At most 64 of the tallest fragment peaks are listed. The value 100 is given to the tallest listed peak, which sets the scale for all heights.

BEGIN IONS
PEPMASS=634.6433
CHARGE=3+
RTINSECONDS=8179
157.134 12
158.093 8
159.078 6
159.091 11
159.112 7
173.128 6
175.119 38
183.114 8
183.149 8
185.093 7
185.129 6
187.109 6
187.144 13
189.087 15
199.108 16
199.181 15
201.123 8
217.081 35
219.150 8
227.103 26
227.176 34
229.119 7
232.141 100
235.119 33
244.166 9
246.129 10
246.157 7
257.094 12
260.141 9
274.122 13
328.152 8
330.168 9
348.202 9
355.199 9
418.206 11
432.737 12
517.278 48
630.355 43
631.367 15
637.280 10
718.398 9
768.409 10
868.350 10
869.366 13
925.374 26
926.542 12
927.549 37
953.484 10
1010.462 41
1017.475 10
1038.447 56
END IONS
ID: SELLC(cam)GADGLPHLVADGR and a sodium ion in place of a proton (+21.982 Da), position not fixed by the fragments
Confidence in the match: 0.90
Could also be: none
Protein match: Photosystem I reaction center subunit III (psaF, A0T0V0) | Neutral mass: 1900.908 Da
Explained peaks:
158.093  y1-NH3
175.119  y1
189.087  a2
199.181  internal-LL-CO
217.081  b2
227.176  internal-LL
232.141  y2
235.119  internal-PH
246.129  internal-LC(cam)-CO
274.122  internal-LC(cam)
330.168  b3
348.202  internal-LPH
418.206  y4
432.737  y8++
517.278  y5
630.355  y6
868.350  b8
925.374  b9
1010.462  a10
1038.447  b10

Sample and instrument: Conditions of this sample: organism: Thalassiosira pseudonana; strain: CCMP1335; material: whole cells; treatment: cobalt added (no zinc); time: log phase; medium: EDTA-buffered trace metal seawater medium. The sample was digested using trypsin. Note that the instrument was Q Exactive.